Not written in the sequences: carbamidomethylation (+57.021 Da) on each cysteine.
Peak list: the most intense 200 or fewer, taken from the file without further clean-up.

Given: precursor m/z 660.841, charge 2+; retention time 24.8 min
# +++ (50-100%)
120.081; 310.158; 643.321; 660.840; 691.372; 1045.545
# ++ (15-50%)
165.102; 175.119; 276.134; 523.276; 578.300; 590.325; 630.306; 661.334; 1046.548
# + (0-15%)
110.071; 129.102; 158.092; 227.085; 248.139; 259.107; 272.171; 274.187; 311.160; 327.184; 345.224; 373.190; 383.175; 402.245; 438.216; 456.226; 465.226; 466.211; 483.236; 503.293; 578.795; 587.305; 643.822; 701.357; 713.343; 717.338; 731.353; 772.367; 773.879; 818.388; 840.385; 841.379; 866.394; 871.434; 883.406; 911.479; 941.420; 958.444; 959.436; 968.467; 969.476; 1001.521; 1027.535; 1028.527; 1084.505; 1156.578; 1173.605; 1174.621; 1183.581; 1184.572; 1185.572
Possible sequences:
#1 FQK[Biotin]TSTGAVR, 0.90
Modified residues: biotinylation on K3
Explained intensity: 69%
Bond coverage: 9 of 9
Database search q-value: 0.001
From protein: Putative ATP-dependent RNA helicase DHX57 (DHX57, Q6P158)
Taxon: Homo sapiens
Measured neutral mass: 1319.667 Da
Order not shown by the fragments: none
Peaks accounted for: 175.119 is y1 | 274.187 is y2 | 345.224 is y3 | 402.245 is y4 | 503.293 is y5 | 590.325 is y6 | 691.372 is y7 | 1045.545 is y8 | 523.276 is y8++ | 1173.605 is y9 | 587.305 is y9++ | 276.134 is b2 | 630.306 is b3 | 731.353 is b4 | 818.388 is b5 | 158.092 is y1-NH3 | 1027.535 is y8-H2O | 1156.578 is y9-NH3 | 578.300 is y9-H2O++ | 259.107 is b2-NH3 | 713.343 is b4-H2O | 958.444 is b7-H2O | 959.436 is b7-NH3 | 248.139 is a2 | 660.840 is parent++ | 438.216 is int K[Biotin]T-H2O | 456.226 is int K[Biotin]T | 483.236 is int QK[Biotin] | 120.081 is imm. F | 1046.548 is y8 isotope

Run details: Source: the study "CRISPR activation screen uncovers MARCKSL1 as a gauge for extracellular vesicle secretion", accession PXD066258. The specimen is from Homo sapiens. Proteolysis: trypsin. Peptide fragmentation: HCD.